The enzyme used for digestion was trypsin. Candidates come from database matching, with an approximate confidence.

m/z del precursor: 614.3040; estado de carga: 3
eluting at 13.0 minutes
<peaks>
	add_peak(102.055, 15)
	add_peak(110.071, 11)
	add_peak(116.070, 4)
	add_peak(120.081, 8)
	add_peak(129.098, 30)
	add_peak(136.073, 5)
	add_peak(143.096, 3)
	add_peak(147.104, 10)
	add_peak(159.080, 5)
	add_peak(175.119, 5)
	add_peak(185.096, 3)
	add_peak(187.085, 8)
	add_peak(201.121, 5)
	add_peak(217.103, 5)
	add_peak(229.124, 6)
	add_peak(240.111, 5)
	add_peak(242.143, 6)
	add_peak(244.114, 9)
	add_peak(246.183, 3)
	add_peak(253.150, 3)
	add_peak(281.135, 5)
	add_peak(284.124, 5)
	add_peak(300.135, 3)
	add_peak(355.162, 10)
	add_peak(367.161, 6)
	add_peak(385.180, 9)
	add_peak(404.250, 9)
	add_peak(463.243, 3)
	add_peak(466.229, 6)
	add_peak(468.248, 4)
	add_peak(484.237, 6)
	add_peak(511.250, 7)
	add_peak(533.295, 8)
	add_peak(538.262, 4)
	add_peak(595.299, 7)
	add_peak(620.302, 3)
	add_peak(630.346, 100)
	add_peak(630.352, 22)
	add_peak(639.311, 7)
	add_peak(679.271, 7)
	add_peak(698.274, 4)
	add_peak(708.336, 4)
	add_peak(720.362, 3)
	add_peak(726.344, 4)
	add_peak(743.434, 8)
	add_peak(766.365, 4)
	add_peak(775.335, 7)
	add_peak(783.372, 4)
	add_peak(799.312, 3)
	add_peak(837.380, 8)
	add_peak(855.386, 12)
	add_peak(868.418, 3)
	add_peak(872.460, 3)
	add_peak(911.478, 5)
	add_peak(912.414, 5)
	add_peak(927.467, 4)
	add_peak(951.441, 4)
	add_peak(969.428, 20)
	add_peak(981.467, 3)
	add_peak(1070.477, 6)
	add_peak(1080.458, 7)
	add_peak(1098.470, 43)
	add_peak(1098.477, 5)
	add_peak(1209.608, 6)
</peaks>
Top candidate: ADLTHTSENEIPEGTVK
Confidence in the match: 99%
Other possibilities: none found
Monoisotopic mass: 1839.8850 Da; Mass error: +2.8 ppm; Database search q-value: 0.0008; Residues the ladder does not order: A1-H5, G14-T15, V16-K17
Peak assignments: 246.18 is y2, 404.25 is y4, 533.30 is y5, 630.35 is y6, 743.43 is y7, 538.26 is b5, 639.31 is b6, 726.34 is b7, 855.39 is b8, 969.43 is b9, 1098.47 is b10, 708.34 is b7-H2O, 837.38 is b8-H2O, 1080.46 is b10-H2O, 159.08 is a2, 1070.48 is a10, 284.12 is int. PEG, 102.06 is immonium E, 110.07 is immonium H